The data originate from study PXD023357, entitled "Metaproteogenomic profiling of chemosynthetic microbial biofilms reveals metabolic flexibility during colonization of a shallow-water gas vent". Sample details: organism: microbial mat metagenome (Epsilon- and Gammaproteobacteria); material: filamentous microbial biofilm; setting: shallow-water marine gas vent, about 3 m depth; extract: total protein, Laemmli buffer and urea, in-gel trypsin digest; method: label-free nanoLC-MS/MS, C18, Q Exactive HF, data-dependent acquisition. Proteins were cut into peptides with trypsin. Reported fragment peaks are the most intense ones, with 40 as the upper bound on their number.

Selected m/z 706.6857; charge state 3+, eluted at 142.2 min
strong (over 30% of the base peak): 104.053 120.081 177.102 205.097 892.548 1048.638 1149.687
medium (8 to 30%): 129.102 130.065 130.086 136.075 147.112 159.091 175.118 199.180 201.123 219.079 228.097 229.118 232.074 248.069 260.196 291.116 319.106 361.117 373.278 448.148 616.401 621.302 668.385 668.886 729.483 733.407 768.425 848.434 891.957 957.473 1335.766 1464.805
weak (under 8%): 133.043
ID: unassigned